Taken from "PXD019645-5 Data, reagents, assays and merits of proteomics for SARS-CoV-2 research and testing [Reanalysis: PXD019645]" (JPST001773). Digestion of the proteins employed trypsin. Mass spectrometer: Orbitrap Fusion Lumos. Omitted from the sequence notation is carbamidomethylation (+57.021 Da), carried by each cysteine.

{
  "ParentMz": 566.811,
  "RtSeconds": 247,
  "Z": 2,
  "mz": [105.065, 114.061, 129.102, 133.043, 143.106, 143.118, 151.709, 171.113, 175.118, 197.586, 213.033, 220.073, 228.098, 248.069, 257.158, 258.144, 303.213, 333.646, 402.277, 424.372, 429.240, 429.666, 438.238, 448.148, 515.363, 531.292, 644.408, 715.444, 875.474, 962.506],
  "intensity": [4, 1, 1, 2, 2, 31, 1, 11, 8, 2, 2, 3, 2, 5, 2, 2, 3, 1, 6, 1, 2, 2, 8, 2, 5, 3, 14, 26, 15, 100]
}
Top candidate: AVSCAEIVKR (prob. 99%)
Modified residues: only the fixed ones
Molecular formula: C47H85N15O15S
Intensity explained: 92%
Cleavages seen: 9 of 9
Observed mass: 1131.607 Da
Residues the ladder does not order: none
Annotation:
133.043: imm. C(cam)
143.118: a2
171.113: b2
175.118: y1
220.073: int SC-CO
248.069: int SC
258.144: b3
303.213: y2
402.277: y3
429.240: y7-H2O 2+
438.238: y7 2+
448.148: int SCAE
515.363: y4
531.292: y9 2+
644.408: y5
715.444: y6
875.474: y7
962.506: y8